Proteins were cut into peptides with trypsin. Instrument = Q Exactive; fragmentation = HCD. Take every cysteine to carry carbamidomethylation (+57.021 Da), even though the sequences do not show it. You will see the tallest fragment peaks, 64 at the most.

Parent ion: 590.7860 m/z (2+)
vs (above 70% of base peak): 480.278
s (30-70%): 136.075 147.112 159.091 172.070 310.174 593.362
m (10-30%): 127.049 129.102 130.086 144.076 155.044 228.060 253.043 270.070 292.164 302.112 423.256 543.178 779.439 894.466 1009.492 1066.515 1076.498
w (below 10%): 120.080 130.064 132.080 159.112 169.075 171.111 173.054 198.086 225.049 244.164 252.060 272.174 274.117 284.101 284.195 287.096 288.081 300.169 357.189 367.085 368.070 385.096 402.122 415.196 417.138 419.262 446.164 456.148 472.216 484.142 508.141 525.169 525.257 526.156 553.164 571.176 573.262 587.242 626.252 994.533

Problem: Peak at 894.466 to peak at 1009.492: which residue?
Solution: Peak-to-peak difference 115.026; matches aspartate (D), residue mass 115.027.

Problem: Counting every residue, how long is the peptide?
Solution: It contains 10 residues.

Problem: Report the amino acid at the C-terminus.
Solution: Lysine [K].

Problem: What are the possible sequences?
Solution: NGDDWIGLYK, near certain

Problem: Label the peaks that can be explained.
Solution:
129.102: y1-18
130.086: y1-17
136.075: imm(Y)
144.076: a2
147.112: y1
155.044: b2-17
159.091: imm(W)
171.111: int(IG)
172.070: b2
173.054: int(GD)
270.070: b3-17
272.174: int(WI-28)
274.117: int(DW-28)
284.195: int(IGL)
287.096: b3
288.081: int(GDD)
292.164: y2-18
300.169: int(WI)
302.112: int(DW)
310.174: y2
357.189: int(WIG)
385.096: b4-17
402.122: b4
415.196: int(DWI)
417.138: int(DDW)
423.256: y3
472.216: int(DWIG)
480.278: y4
571.176: b5-17
593.362: y5
779.439: y6
894.466: y7
1009.492: y8
1066.515: y9

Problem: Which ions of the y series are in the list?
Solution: y1, y2, y3, y4, y5, y6, y7, y8 and y9.